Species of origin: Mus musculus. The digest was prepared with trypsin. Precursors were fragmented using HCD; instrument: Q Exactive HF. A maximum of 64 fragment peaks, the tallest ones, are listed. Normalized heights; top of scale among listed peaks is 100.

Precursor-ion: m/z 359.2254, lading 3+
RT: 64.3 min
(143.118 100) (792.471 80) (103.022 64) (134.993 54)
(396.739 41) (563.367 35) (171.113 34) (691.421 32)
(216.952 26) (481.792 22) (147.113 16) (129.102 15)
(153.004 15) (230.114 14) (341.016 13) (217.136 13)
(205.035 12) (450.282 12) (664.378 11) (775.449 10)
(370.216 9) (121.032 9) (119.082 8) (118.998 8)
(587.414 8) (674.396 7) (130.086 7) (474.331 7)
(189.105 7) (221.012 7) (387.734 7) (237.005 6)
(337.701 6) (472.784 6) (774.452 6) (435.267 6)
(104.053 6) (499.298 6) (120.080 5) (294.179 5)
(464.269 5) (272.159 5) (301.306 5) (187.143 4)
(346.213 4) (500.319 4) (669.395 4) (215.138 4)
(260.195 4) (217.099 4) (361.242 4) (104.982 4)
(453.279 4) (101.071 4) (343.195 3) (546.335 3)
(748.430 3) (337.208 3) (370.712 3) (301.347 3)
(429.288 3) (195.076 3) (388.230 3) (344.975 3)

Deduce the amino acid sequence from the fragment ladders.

The precursor ion (m/z 359.2254, charge 3+) has a neutral mass of 1074.654 Da.

We read the y series from the C-terminus, starting from water plus a proton (19.018):
y1 147.113: +128.095 = K
y2 294.179: +147.066 = F
y3 450.282: +156.103 = R
y4 563.367: +113.085 = L/I
y5 691.421: +128.054 = Q
y6 792.471: +101.050 = T
Step from the final y ion to the whole peptide (MH+): 283.19 = a gap (residues unknown)

Partial sequence: [gap 283.19]TQLRFK. Any L could be I.

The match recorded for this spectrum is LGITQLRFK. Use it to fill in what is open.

Gap 283.19 -> LGI (283.190)
Total: 1074.655 Da calculated, 1074.654 Da from the precursor.

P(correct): 0.99
Ion assignments:
| m/z | ion |
|---|---|
| 147.113 | y1 |
| 294.179 | y2 |
| 450.282 | y3 |
| 563.367 | y4 |
| 691.421 | y5 |
| 346.213 | y5++ |
| 792.471 | y6 |
| 396.739 | y6++ |
| 453.279 | y7++ |
| 481.792 | y8++ |
| 171.113 | b2 |
| 129.102 | y1-H2O |
| 130.086 | y1-NH3 |
| 546.335 | y4-NH3 |
| 674.396 | y5-NH3 |
| 337.701 | y5-NH3++ |
| 775.449 | y6-NH3 |
| 387.734 | y6-H2O++ |
| 388.230 | y6-NH3++ |
| 472.784 | y8-H2O++ |
| 143.118 | a2 |
| 187.143 | internal-IT-CO |
| 215.138 | internal-IT |
| 230.114 | internal-TQ |
| 272.159 | internal-GIT |
| 343.195 | internal-ITQ |
| 499.298 | internal-TQLR |
| 101.071 | Q immonium |
| 120.080 | F immonium |